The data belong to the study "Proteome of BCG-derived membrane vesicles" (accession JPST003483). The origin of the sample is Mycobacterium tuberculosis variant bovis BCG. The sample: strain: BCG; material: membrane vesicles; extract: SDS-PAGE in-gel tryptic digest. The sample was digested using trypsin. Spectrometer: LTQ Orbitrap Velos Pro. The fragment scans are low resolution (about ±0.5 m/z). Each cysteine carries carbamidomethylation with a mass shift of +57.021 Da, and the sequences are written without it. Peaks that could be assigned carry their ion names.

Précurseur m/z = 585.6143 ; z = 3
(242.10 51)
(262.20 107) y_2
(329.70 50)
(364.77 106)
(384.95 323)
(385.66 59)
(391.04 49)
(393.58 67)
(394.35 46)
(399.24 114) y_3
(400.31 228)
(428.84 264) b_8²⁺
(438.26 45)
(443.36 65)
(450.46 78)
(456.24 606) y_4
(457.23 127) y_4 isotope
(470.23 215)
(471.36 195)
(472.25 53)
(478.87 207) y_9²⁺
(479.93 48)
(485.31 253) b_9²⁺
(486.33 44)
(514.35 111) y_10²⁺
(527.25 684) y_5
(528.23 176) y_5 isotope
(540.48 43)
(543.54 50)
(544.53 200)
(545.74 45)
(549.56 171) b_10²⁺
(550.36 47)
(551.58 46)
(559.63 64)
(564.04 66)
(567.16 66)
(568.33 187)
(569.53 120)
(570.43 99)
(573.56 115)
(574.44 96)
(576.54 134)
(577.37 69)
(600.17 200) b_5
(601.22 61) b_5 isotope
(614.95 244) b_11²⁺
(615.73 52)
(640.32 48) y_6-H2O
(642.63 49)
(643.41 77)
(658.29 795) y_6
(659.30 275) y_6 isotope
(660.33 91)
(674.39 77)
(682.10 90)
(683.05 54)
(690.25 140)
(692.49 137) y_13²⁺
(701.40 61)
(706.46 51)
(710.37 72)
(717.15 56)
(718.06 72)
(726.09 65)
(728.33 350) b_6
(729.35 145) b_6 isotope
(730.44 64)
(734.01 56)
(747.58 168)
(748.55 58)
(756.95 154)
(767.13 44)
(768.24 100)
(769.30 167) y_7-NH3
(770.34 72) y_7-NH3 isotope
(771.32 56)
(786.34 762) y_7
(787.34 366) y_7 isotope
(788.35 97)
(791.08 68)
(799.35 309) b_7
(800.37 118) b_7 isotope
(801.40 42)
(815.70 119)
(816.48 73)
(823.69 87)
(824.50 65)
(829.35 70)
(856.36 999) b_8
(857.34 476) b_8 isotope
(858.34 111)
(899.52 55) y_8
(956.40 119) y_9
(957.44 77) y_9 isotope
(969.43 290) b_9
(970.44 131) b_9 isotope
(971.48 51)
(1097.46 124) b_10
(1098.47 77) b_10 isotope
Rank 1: M[Oxidation]LE[Dehydrated]VEQAGIQMAGHSR - 0.75 / M[Oxidation]LEVE[Dehydrated]QAGIQMAGHSR - 0.05
These differ only in where the modification sits.
Precursor neutral mass: 1753.821 Da